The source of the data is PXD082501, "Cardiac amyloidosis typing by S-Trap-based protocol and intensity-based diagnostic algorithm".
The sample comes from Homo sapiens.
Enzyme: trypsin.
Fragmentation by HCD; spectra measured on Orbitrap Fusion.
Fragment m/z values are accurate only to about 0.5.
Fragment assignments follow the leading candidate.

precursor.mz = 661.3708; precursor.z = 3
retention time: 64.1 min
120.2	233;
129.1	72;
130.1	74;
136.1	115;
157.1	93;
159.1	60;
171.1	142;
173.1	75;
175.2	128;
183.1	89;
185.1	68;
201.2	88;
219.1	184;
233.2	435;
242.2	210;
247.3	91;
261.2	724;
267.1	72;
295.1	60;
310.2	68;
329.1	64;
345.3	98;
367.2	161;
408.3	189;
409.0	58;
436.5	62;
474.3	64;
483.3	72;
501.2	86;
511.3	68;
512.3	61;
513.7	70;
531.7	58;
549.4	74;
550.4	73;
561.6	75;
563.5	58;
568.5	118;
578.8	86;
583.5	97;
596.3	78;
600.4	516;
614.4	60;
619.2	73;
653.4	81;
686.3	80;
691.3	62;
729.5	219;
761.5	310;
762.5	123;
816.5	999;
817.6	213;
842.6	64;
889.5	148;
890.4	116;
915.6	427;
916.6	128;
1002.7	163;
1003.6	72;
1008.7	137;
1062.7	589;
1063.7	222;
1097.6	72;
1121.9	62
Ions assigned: 175.2 y1, 345.3 y3, 474.3 y4, 761.5 y7, 889.5 y8, 1002.7 y9, 171.1 b2, 242.2 b3, 614.4 b7, 157.1 y1-H2O, 762.5 y7 13C, 1003.6 y9 13C
Peptide candidates:
1) IGALSATPLK(fo)IQGTEEGIR [low, 40%]